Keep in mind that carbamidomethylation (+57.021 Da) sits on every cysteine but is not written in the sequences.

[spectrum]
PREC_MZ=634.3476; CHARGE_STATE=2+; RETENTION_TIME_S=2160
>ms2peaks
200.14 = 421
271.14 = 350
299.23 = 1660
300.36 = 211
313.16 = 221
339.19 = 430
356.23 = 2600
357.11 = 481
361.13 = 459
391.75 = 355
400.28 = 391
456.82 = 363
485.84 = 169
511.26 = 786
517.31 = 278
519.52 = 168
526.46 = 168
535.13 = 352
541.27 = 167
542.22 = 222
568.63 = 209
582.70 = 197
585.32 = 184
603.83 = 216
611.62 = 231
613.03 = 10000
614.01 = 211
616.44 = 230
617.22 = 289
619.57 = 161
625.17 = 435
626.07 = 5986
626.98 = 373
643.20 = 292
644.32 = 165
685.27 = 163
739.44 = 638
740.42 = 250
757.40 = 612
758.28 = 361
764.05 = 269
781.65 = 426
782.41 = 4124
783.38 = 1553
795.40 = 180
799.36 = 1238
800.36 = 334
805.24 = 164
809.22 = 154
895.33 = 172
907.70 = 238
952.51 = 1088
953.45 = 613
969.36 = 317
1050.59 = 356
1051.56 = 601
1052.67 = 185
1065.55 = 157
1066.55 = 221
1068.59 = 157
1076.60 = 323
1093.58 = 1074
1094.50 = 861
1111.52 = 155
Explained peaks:
361.13,y3 +GER
517.31,y4 +R
799.36,y7 +PGQ
400.28,y7^2
456.82,y8^2 +L
200.14,b2 +[Carbamyl]-GV
299.23,b3 +V
356.23,b4 +G
1093.58,b11
782.41,y7-17
952.51,y9-17
1050.59,y10-18
1051.56,y10-17
339.19,b4-17
1076.60,b11-17
271.14,a3
357.11,b4 iso1
783.38,y7-17 iso1
800.36,y7 iso1
953.45,y9-17 iso1
1052.67,y10-17 iso1
1094.50,b11 iso1
Potential peptides:
1. [Carbamyl]-GVVGLPGQRGER - probable, 85%
Mods: carbamylation on the N-terminus
Chemical formula: C52H90N20O17
Share of listed intensity explained: 43%
Backbone bonds with an ion: 7 of 11
From protein: Collagen alpha-1(I) chain (Col1a1, P11087)
Organism: Mus musculus
Residues whose order the peaks leave open: G1-V2, P6-Q8, G10-E11

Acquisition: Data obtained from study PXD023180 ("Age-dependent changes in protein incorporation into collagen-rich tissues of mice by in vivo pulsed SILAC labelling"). The sample comes from Mus musculus. Enzyme used for proteolysis: trypsin. Note that fragmentation was by CID. The fragment scans are low resolution (about ±0.5 m/z).